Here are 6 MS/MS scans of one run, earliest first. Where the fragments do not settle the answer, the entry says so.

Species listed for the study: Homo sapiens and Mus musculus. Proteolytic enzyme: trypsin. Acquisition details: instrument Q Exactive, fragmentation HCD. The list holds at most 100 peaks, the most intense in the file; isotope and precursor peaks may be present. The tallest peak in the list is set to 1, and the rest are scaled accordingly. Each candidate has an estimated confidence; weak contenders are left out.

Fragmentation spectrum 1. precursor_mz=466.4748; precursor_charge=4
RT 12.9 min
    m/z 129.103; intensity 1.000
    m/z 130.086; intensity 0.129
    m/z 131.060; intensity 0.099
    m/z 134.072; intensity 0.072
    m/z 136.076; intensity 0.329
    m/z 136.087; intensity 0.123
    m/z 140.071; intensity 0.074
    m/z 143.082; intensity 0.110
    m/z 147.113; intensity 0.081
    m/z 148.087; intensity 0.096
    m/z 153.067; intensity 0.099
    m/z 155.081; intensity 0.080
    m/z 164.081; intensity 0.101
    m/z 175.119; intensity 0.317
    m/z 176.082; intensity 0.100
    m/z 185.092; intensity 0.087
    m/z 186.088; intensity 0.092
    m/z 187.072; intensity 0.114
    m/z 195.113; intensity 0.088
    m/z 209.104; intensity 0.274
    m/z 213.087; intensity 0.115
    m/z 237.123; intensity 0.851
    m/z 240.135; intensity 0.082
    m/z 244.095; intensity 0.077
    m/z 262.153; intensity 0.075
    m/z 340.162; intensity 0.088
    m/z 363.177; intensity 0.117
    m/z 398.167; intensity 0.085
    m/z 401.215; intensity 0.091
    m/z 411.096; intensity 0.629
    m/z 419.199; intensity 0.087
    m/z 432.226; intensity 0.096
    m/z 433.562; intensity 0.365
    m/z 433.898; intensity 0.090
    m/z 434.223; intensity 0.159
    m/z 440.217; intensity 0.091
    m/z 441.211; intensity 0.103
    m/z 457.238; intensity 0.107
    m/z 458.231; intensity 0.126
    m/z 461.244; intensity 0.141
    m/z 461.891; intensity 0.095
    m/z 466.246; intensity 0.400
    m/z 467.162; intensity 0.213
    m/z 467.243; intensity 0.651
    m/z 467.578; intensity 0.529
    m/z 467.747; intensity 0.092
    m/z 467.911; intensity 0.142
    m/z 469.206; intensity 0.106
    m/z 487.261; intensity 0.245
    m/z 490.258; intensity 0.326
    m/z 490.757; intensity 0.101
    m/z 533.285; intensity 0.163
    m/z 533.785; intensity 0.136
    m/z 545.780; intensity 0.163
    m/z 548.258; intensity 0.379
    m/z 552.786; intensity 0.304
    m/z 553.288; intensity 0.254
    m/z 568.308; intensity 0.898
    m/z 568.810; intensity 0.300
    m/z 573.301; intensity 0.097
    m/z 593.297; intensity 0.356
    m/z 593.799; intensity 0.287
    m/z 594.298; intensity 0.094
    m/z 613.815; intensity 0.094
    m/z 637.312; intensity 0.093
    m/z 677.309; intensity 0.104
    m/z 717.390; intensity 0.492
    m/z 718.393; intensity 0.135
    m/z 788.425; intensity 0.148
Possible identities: {"HAPGAGGEPDGQAPTSERK at M+1": "secure, 99%"}
Calculated monoisotopic mass: 1860.8715 Da | Species: Homo sapiens | Measured neutral mass: 1861.870 Da (M+1 peak)
Fragment assignments: 129.103 = y1-H2O; 130.086 = y1-NH3; 147.113 = y1; 186.088 = GAG internal; 209.104 = b2; 244.095 = GGE internal; 340.162 = PGAGG internal; 363.177 = b4; 398.167 = PDGQ internal; 469.206 = PDGQA internal; 487.261 = y9²⁺; 548.258 = b7; 593.297 = y11²⁺; 593.799 = y11²⁺ iso1; 594.298 = y11²⁺ iso2; 677.309 = b8; 717.390 = y6; 718.393 = y6 iso1; 788.425 = y7

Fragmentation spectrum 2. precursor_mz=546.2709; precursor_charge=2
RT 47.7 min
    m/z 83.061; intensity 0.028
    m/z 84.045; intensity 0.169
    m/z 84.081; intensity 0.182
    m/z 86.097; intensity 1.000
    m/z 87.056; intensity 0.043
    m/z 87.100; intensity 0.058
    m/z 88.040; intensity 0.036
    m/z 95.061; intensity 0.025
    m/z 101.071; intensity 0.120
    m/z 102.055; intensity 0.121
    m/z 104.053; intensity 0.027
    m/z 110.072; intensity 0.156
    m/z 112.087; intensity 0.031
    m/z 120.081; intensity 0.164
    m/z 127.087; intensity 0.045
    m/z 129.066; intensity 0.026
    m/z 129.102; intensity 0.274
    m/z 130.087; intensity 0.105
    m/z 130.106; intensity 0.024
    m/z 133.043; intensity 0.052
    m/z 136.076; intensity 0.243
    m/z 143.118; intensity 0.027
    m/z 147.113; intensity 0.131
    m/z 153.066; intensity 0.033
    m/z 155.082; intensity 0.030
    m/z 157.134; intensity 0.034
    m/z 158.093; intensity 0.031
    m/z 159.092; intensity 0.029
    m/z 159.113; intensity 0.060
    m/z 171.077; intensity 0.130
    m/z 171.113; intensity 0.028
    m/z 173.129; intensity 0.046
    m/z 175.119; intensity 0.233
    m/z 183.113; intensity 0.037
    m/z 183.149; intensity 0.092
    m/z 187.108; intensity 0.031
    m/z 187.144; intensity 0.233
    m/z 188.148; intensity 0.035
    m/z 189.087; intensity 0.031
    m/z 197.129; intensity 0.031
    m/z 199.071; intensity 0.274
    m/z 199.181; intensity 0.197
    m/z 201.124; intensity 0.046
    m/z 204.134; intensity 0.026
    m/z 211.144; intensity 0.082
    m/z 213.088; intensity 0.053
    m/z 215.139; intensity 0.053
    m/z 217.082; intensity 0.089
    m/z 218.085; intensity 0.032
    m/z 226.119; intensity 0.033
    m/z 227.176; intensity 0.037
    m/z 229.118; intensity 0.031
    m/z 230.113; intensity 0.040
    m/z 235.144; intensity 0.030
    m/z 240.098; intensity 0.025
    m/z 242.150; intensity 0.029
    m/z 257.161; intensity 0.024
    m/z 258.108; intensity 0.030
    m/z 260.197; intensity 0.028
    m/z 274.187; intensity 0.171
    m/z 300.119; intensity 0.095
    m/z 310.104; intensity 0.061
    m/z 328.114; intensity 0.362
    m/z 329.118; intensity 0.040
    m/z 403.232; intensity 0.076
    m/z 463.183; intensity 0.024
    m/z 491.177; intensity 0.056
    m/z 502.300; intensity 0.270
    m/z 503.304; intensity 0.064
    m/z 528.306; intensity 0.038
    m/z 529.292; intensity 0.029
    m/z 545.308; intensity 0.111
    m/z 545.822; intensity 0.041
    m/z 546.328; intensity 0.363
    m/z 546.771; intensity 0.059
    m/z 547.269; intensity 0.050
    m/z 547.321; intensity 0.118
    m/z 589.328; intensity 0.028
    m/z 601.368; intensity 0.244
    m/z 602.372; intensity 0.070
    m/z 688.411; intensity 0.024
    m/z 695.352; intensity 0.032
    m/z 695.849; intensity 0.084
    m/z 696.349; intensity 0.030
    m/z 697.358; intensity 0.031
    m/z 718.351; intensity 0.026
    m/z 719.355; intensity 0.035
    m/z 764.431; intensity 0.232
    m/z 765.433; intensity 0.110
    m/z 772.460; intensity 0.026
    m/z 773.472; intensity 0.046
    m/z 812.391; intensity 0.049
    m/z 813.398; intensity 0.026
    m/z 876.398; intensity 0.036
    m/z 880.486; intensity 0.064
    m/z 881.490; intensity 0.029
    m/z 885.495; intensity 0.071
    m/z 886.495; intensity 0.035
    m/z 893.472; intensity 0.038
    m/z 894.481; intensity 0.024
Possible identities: {"[Delta:H(2)C(2)]-DGEYVVEVR": "probable, 85%"}
Calculated monoisotopic mass: 1090.5295 Da | Measured neutral mass: 1090.527 Da
Fragment assignments: 84.045 = Imm-E-H2O; 88.040 = Imm-D; 102.055 = Imm-E; 112.087 = Imm-R-NH3; 136.076 = Imm-Y; 158.093 = y1-NH3; 171.077 = a2; 175.119 = y1; 199.071 = b2; 257.161 = y2-NH3; 274.187 = y2; 300.119 = a3; 310.104 = b3-H2O; 328.114 = b3; 329.118 = b3 iso1; 403.232 = y3; 463.183 = a4; 491.177 = b4; 502.300 = y4; 503.304 = y4 iso1; 601.368 = y5; 602.372 = y5 iso1; 764.431 = y6; 765.433 = y6 iso1; 893.472 = y7; 894.481 = y7 iso1

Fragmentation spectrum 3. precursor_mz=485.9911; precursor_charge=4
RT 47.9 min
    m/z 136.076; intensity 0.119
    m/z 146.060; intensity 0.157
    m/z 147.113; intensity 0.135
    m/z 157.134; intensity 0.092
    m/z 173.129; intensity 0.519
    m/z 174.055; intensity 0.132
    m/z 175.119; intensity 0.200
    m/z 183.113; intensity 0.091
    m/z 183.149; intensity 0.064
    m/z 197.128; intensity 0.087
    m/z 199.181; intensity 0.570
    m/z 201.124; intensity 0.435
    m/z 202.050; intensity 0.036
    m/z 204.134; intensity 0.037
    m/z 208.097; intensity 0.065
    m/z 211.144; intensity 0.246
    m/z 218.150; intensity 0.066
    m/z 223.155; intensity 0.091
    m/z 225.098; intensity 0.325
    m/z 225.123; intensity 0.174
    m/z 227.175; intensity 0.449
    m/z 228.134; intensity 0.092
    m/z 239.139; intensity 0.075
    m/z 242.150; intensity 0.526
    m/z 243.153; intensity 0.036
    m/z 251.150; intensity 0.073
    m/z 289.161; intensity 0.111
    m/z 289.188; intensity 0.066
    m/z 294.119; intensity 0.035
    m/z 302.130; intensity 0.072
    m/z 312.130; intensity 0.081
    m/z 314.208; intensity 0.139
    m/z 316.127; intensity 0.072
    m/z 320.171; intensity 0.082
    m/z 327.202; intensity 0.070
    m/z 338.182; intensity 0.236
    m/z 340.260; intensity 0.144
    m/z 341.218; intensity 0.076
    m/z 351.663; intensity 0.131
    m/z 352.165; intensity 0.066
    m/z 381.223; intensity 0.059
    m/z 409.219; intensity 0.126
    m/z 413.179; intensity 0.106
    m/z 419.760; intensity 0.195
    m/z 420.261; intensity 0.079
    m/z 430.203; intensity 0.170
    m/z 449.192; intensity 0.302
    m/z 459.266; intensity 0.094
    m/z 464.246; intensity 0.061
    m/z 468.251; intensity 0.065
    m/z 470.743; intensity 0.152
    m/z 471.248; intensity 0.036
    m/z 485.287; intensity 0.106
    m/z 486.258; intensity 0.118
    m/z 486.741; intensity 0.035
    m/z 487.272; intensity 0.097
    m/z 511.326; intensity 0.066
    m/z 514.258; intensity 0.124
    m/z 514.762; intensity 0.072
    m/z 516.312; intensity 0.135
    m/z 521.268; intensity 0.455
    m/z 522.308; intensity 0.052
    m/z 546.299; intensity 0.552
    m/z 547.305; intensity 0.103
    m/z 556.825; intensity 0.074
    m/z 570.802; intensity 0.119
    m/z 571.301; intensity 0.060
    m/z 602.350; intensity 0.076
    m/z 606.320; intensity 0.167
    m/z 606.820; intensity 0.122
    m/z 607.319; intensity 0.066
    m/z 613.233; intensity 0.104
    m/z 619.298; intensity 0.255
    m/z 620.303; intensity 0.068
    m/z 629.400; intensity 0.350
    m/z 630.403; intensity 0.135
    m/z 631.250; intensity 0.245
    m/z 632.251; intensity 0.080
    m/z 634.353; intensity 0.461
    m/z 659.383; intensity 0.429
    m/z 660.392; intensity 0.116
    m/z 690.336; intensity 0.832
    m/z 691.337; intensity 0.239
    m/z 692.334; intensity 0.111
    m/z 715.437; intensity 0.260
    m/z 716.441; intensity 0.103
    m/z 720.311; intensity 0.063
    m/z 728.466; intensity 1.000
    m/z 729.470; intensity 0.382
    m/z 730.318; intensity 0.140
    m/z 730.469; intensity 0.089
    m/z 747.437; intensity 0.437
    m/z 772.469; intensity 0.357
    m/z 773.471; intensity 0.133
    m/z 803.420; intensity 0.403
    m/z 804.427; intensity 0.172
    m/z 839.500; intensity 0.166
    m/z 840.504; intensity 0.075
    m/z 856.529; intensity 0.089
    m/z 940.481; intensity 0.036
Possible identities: {"SSHTW[Dioxidation]VALSHIAGLC[Carbamidomethyl]NR": "probable, 90%"}
Calculated monoisotopic mass: 1939.9323 Da | Measured neutral mass: 1939.935 Da
Fragment assignments: 175.119 = y1; 225.098 = y3²⁺; 242.150 = IAG internal; 243.153 = IAG internal iso1; 289.161 = y2; 294.119 = b3-H2O; 312.130 = b3; 316.127 = b5²⁺; 320.171 = LSH-H2O internal; 338.182 = LSH internal; 409.219 = ALSH internal; 413.179 = b4; 449.192 = y3; 470.743 = y8²⁺; 471.248 = y8²⁺ iso1; 514.258 = y9²⁺; 514.762 = y9²⁺ iso1; 570.802 = y10²⁺; 571.301 = y10²⁺ iso1; 606.320 = y11²⁺; 606.820 = y11²⁺ iso1; 607.319 = y11²⁺ iso2; 613.233 = b5-H2O; 619.298 = y5; 620.303 = y5 iso1; 631.250 = b5; 632.251 = b5 iso1; 690.336 = y6; 691.337 = y6 iso1; 692.334 = y6 iso2; 730.318 = b6; 803.420 = y7; 804.427 = y7 iso1; 940.481 = y8

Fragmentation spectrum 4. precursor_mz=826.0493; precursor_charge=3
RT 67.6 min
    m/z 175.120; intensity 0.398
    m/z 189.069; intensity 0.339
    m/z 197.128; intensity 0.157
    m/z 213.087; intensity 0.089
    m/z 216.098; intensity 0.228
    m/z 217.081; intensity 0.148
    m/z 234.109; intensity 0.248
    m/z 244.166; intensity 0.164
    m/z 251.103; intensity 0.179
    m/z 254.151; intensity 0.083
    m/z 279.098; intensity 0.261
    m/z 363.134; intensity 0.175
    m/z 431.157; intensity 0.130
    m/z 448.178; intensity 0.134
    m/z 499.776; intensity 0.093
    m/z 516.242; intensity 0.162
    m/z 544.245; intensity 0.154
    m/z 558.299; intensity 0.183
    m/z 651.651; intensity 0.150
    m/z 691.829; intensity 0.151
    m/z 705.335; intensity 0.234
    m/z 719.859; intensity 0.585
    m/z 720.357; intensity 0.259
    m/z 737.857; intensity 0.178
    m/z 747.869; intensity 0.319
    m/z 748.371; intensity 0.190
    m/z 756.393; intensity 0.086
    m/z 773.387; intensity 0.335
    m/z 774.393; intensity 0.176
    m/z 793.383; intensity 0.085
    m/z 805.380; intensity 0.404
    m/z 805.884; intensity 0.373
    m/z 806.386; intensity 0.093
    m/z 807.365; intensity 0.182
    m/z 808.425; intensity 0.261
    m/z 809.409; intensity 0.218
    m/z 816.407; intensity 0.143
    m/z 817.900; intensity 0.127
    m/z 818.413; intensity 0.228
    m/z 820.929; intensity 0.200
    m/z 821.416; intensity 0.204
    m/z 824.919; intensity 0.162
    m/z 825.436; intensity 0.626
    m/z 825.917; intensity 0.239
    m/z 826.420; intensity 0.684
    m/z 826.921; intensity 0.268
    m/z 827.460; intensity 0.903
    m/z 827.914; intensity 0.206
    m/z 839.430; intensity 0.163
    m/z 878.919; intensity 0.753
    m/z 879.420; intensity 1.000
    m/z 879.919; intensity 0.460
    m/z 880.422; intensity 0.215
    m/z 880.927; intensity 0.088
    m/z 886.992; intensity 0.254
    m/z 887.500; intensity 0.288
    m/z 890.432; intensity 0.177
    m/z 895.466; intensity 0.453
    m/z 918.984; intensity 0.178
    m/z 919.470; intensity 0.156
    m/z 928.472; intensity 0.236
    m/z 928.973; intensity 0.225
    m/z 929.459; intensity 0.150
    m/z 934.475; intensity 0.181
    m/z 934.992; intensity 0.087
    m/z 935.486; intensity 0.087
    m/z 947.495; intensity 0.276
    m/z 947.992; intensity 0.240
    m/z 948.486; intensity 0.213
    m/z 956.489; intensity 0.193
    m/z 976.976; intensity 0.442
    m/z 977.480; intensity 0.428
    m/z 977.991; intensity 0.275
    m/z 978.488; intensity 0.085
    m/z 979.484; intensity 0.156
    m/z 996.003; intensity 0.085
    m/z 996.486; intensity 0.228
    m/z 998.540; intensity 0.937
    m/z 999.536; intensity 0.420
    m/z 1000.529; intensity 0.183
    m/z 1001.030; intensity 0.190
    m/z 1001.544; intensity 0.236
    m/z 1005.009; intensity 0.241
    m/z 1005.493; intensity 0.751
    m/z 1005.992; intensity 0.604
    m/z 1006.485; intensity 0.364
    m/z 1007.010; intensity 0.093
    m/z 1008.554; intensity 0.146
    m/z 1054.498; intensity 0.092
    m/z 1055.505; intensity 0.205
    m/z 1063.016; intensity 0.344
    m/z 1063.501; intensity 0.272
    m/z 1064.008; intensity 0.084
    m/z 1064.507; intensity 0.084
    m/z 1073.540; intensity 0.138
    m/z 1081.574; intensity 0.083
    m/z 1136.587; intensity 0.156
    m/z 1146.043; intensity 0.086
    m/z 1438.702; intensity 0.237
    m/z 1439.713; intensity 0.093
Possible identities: {"GMYDGPVFDLTTT[Phospho]PKGGTPAGSAR": "secure, 98%"}
Calculated monoisotopic mass: 2475.1141 Da | Species: Homo sapiens | Measured neutral mass: 2475.126 Da
Fragment assignments: 175.120 = y1; 189.069 = b2; 216.098 = GGT internal; 254.151 = GPV internal; 499.776 = y11²⁺; 558.299 = y6; 747.869 = y15²⁺; 748.371 = y15²⁺ iso1; 756.393 = y16-H3PO4²⁺; 773.387 = y9; 774.393 = y9 iso1; 793.383 = parent-H3PO4³⁺; 805.380 = y16²⁺; 805.884 = y16²⁺ iso1; 806.386 = y16²⁺ iso2; 878.919 = y17²⁺; 879.420 = y17²⁺ iso1; 879.919 = y17²⁺ iso2; 880.422 = y17²⁺ iso3; 956.489 = y20-H3PO4²⁺; 976.976 = y19²⁺; 977.480 = y19²⁺ iso1; 996.486 = y20-H2O²⁺; 998.540 = y11; 999.536 = y11 iso1; 1005.493 = y20²⁺; 1005.992 = y20²⁺ iso1; 1006.485 = y20²⁺ iso2; 1054.498 = y21-NH3²⁺; 1063.016 = y21²⁺; 1081.574 = y12-H3PO4

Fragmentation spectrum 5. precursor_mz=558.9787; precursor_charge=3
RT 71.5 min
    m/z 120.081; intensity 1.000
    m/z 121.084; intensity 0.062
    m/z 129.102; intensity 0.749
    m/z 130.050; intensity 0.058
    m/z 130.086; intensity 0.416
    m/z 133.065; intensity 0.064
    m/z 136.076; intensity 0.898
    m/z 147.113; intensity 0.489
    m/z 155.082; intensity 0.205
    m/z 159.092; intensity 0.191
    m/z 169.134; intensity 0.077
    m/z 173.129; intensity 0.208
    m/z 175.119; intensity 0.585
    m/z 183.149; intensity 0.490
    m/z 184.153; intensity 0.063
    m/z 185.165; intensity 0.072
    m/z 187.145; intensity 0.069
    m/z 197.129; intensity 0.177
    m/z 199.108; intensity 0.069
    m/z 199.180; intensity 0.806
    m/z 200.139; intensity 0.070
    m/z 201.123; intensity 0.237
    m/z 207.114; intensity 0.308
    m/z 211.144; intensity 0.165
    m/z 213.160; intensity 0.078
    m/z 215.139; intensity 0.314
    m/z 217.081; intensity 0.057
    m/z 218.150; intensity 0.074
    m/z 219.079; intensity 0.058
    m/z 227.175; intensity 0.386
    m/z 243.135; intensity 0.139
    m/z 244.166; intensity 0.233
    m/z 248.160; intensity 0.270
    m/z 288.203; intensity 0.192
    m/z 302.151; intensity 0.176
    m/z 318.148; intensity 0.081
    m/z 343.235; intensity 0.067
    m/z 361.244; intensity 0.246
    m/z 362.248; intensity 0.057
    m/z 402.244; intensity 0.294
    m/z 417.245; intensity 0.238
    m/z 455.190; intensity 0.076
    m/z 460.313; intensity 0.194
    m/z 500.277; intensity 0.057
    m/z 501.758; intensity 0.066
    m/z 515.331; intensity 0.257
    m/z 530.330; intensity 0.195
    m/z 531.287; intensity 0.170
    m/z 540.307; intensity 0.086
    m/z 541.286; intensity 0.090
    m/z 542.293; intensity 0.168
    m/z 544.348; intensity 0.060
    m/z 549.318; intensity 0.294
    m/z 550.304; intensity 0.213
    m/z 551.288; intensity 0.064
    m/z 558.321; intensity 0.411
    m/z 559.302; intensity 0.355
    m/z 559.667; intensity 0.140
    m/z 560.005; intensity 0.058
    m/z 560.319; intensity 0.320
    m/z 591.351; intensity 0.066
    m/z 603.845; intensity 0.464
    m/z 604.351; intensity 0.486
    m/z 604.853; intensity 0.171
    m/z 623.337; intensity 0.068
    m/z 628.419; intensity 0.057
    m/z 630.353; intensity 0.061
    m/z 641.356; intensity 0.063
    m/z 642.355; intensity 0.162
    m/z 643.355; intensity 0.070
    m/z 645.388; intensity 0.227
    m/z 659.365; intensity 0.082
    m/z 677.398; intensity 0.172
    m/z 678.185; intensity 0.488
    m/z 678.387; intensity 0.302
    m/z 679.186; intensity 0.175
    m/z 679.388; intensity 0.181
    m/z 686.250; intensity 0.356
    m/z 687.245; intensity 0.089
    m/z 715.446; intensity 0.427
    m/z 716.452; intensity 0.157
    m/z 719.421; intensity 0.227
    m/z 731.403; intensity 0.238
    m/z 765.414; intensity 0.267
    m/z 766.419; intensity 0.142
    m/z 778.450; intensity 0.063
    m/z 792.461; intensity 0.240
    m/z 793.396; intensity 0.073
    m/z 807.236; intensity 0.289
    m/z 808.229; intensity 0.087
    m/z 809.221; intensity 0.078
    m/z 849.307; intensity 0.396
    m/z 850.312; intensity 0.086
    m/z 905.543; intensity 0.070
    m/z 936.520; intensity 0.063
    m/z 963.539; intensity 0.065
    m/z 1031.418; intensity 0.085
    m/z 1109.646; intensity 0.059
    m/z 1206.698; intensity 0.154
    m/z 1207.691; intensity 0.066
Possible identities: {"IPESITPGTTFLIER at M+1": "secure, 98%"}
Calculated monoisotopic mass: 1672.9036 Da | Species: Homo sapiens | Measured neutral mass: 1673.914 Da (M+1 peak)
Fragment assignments: 120.081 = Imm-F; 121.084 = Imm-F iso1; 175.119 = y1; 183.149 = a2; 184.153 = a2 iso1; 211.144 = b2; 417.245 = y3; 530.330 = y4; 540.307 = b5; 623.337 = b6-H2O; 641.356 = b6; 642.355 = b6 iso1; 643.355 = b6 iso2; 659.365 = y12-NH3²⁺; 677.398 = y5; 778.450 = y6; 936.520 = y8

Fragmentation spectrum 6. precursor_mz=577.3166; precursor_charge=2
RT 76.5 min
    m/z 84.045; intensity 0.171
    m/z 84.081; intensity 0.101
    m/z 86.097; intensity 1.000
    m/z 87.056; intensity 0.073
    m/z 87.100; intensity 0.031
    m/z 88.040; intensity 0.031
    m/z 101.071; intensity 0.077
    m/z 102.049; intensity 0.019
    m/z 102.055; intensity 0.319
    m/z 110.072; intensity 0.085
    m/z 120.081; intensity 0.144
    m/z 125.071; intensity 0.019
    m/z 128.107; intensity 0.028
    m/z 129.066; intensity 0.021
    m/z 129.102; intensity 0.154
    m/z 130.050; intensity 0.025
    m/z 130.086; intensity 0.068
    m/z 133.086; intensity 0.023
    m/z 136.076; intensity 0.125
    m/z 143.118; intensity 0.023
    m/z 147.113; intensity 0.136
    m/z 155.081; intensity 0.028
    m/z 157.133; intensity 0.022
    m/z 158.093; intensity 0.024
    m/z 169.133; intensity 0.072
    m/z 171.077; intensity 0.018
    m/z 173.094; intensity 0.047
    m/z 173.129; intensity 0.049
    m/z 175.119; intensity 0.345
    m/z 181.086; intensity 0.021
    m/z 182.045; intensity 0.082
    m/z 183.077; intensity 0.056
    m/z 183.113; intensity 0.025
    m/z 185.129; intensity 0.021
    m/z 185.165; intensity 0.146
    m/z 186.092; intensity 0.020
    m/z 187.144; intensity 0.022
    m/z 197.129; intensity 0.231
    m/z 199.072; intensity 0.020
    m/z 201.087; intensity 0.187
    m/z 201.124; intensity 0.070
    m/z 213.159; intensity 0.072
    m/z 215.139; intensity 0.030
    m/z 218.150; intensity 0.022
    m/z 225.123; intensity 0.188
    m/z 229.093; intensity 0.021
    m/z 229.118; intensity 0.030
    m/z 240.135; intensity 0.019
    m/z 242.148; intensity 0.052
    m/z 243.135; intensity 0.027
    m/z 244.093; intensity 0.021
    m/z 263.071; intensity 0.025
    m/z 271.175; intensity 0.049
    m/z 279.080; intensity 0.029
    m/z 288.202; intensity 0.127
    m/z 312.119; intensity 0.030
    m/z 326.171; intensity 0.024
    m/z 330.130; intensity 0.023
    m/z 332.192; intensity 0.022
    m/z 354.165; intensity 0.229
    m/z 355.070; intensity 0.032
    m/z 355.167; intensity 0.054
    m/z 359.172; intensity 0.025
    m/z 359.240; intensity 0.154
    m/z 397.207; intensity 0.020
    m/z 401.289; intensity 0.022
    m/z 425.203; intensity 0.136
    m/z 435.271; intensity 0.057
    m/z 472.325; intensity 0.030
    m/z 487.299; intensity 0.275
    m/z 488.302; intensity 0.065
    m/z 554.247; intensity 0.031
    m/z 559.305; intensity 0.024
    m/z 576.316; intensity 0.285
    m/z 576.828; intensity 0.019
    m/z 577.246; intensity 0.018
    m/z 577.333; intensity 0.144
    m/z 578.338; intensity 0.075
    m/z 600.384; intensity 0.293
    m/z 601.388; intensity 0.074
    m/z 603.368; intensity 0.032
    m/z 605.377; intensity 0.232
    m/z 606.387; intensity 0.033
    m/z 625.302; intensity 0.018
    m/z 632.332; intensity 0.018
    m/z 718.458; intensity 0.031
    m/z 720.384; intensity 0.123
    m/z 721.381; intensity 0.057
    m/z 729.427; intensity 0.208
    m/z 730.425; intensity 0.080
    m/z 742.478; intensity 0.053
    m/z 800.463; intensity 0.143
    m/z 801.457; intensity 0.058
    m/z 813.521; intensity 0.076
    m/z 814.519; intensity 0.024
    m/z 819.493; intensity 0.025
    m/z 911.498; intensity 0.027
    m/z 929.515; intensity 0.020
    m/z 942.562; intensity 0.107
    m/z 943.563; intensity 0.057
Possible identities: {"EIE[Dehydrated]AEIQALR": "favoured, 70%", "E[Dehydrated]IEAEIQALR": "outside chance, 20%"}
The site of the modification is ambiguous.
Measured neutral mass: 1152.619 Da
Fragment assignments for the first candidate: 84.045 = Imm-E-H2O; 86.097 = Imm-L/I; 87.100 = Imm-L/I iso1; 101.071 = Imm-Q; 102.055 = a1; 155.081 = E[Dehydrated]A-CO internal; 157.133 = AL-CO internal; 158.093 = y1-NH3; 173.094 = AE-CO internal; 175.119 = y1; 183.077 = E[Dehydrated]A internal; 185.129 = AL internal; 201.087 = AE internal; 215.139 = a2; 225.123 = b2-H2O; 242.148 = IQ internal; 243.135 = b2; 271.175 = y2-NH3; 288.202 = y2; 312.119 = E[Dehydrated]AE internal; 326.171 = a3; 354.165 = b3; 355.167 = b3 iso1; 359.240 = y3; 397.207 = a4; 425.203 = b4; 487.299 = y4; 488.302 = y4 iso1; 554.247 = b5; 600.384 = y5; 601.388 = y5 iso1; 729.427 = y6; 730.425 = y6 iso1; 800.463 = y7; 911.498 = y8